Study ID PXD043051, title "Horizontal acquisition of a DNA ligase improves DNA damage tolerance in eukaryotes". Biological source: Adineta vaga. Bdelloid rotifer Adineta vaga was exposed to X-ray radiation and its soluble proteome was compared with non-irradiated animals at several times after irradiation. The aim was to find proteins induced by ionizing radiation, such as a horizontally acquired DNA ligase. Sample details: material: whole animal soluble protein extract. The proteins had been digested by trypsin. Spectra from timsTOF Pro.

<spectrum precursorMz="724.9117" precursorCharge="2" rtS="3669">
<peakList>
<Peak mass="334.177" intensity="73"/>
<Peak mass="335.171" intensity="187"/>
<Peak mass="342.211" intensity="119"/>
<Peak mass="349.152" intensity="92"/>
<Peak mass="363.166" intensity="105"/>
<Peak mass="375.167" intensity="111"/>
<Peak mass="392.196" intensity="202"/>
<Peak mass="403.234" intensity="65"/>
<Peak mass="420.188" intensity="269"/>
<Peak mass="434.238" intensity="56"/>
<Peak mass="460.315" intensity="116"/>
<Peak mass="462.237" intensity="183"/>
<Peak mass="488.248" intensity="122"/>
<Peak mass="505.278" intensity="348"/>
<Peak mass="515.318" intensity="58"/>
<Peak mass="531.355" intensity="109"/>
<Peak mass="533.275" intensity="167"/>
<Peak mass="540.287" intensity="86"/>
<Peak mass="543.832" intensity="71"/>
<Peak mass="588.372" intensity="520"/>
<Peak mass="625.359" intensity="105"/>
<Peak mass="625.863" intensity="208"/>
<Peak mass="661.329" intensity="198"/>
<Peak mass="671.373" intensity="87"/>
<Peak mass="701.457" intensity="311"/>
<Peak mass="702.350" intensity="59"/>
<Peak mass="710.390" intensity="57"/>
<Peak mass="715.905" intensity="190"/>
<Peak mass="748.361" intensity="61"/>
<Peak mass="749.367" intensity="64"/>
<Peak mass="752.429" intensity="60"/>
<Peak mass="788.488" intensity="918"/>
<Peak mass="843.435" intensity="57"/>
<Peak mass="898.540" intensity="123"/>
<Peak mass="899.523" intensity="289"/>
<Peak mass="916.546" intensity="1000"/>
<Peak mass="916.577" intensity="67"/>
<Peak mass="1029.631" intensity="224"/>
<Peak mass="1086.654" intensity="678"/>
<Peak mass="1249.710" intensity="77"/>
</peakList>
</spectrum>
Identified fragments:
460.32	y4
531.36	y5
588.37	y6
701.46	y7
788.49	y8
916.55	y9
1029.63	y10
515.32	y10²⁺
1086.65	y11
543.83	y11²⁺
1249.71	y12
625.36	y12²⁺
363.17	b4
420.19	b5
533.28	b6
661.33	b7
748.36	b8
898.54	y9-H2O
899.52	y9-NH3
843.44	b9-H2O
335.17	a4
392.20	a5
505.28	a6
715.91	precursor-H2O²⁺
334.18	YGI internal
349.15	GAYG internal
462.24	YGIQ internal
Plausible peptides:
- AGAYGIQSLGATLVK: 99%
Modifications: none | Molecular formula: C65H109N17O20 | Calculated monoisotopic mass: 1447.8035 Da | Mass error: +3.7 ppm | Bonds covered: 9 of 14 | Precursor neutral mass: 1447.809 Da | Order taken from the database: A1-A3, T12-K15